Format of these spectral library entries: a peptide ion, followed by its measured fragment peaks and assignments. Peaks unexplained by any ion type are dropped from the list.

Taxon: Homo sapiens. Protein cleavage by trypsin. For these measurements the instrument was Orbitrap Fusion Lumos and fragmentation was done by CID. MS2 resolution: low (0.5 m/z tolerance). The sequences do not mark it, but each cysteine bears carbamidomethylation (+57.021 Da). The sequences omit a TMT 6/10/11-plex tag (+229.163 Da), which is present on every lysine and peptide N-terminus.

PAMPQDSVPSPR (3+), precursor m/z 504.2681
peak 228.71 / 5 (y(4)++)
peak 341.12 / 3 (y(3)-H2O)
peak 435.33 / 5 (b(6)++)
peak 456.26 / 100 (y(4))
peak 457.26 / 9 (y(4) 13C)
peak 469.75 / 22 (b(7)-H2O++)
peak 478.77 / 13 (b(7)++)
peak 482.84 / 4 (y(9)-H2O++)
peak 491.74 / 6 (y(9)++)
peak 498.35 / 4 (precursor-H2O+++)
peak 519.33 / 96 (b(8)-H2O++)
peak 528.33 / 61 (b(8)++)
peak 757.34 / 2 (y(7))
peak 938.40 / 11 (b(7)-H2O)
peak 939.45 / 1 (b(7)-H2O 13C)
peak 956.44 / 2 (b(7))
peak 1055.52 / 2 (b(8))
Match confidence: near certain

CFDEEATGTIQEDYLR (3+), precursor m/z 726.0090
peak 288.25 / 6 (y(2))
peak 451.29 / 11 (y(3))
peak 491.28 / 17 (b(6)++)
peak 538.69 / 10 (y(9)-H2O++)
peak 541.81 / 24 (b(7)++)
peak 547.66 / 4 (y(9)++)
peak 561.20 / 19 (b(8)-H2O++)
peak 566.24 / 13 (y(4))
peak 589.27 / 13 (y(10)-H2O++)
peak 611.90 / 37 (b(9)-H2O++)
peak 620.89 / 24 (b(9)++)
peak 624.93 / 11 (y(11)-H2O++)
peak 652.25 / 8 (b(3))
peak 668.34 / 100 (b(10)-H2O++)
peak 677.47 / 11 (b(10)++)
peak 695.37 / 32 (y(5))
peak 696.48 / 8 (y(5) 13C)
peak 698.30 / 5 (y(12)++)
peak 781.42 / 7 (b(4))
peak 823.40 / 74 (y(6))
peak 824.36 / 16 (y(6) 13C)
peak 854.57 / 9 (b(13)-H2O++)
peak 863.46 / 6 (b(13)++)
peak 910.35 / 15 (b(5))
peak 911.25 / 5 (b(5) 13C)
peak 936.42 / 16 (y(7))
peak 937.56 / 5 (y(7) 13C)
peak 945.07 / 18 (b(14)++)
peak 981.35 / 27 (b(6))
peak 1001.58 / 22 (b(15)++)
peak 1037.54 / 10 (y(8))
peak 1076.55 / 15 (y(9)-H2O)
peak 1082.41 / 13 (b(7))
peak 1094.58 / 12 (y(9))
peak 1139.51 / 4 (b(8))
peak 1177.56 / 11 (y(10)-H2O)
peak 1222.52 / 6 (b(9)-H2O)
peak 1240.48 / 5 (b(9))
peak 1353.51 / 5 (b(10))
Match confidence: near certain

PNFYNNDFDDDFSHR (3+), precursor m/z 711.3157
peak 273.74 / 10 (y(4)++)
peak 312.23 / 10 (y(2))
peak 327.17 / 6 (b(1))
peak 331.23 / 13 (y(5)++)
peak 376.35 / 16 (b(4)++)
peak 388.68 / 18 (y(6)++)
peak 399.17 / 36 (y(3))
peak 441.35 / 17 (b(2))
peak 446.20 / 16 (y(7)++)
peak 510.70 / 15 (y(8)-H2O++)
peak 519.81 / 64 (y(8)++)
peak 546.32 / 33 (y(4))
peak 547.66 / 40 (b(7)++)
peak 560.41 / 10 (a(3))
peak 568.21 / 9 (y(9)-H2O++)
peak 577.20 / 11 (y(9)++)
peak 588.31 / 86 (b(3))
peak 589.35 / 16 (b(3) 13C)
peak 625.50 / 11 (y(10)-H2O++)
peak 634.43 / 31 (y(10)++)
peak 661.35 / 29 (y(5))
peak 705.36 / 7 (precursor-H2O+++)
peak 751.43 / 80 (b(4))
peak 752.49 / 17 (b(4) 13C)
peak 772.75 / 7 (y(12)++)
peak 776.37 / 59 (y(6))
peak 777.40 / 16 (y(6) 13C)
peak 846.44 / 6 (y(13)++)
peak 865.48 / 51 (b(5))
peak 866.53 / 7 (b(5) 13C)
peak 891.33 / 100 (y(7))
peak 892.39 / 23 (y(7) 13C)
peak 970.54 / 11 (b(14)-H2O++)
peak 979.50 / 30 (b(6))
peak 980.46 / 13 (b(6) 13C)
peak 1038.44 / 51 (y(8))
peak 1039.39 / 13 (y(8) 13C)
peak 1094.46 / 78 (b(7))
peak 1095.44 / 22 (b(7) 13C)
peak 1153.48 / 18 (y(9))
peak 1154.44 / 7 (y(9) 13C)
peak 1241.52 / 6 (b(8))
peak 1250.47 / 6 (y(10)-NH3)
peak 1267.49 / 12 (y(10))
peak 1356.60 / 10 (b(9))
peak 1471.60 / 7 (b(10))
peak 1586.66 / 10 (b(11))
Match confidence: near certain